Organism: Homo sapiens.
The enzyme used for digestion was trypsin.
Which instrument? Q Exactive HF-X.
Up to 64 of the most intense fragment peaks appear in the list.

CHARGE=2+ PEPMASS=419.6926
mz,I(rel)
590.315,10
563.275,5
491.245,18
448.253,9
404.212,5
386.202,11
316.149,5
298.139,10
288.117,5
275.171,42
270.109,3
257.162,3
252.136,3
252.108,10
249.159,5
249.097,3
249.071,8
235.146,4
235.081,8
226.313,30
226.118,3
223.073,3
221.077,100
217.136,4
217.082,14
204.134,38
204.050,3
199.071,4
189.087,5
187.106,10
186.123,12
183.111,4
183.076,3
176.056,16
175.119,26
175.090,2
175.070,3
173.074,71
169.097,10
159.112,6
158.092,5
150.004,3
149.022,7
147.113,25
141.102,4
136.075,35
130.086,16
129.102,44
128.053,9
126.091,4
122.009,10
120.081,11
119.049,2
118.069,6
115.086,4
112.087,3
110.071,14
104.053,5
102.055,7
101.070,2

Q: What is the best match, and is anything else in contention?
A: C(mmts)VVSEAGK (confident, 99%)

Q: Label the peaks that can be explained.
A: [(147.113, "y_1"), (204.134, "y_2"), (275.171, "y_3"), (404.212, "y_4"), (491.245, "y_5"), (590.315, "y_6"), (249.071, "b_2"), (129.102, "y_1-H2O"), (130.086, "y_1-NH3"), (186.123, "y_2-H2O"), (187.106, "y_2-NH3"), (257.162, "y_3-H2O"), (386.202, "y_4-H2O"), (122.009, "a_1"), (221.077, "a_2"), (270.109, "internal SEA-H2O"), (288.117, "internal SEA"), (298.139, "internal VSE-H2O"), (316.149, "internal VSE"), (102.055, "E immonium")]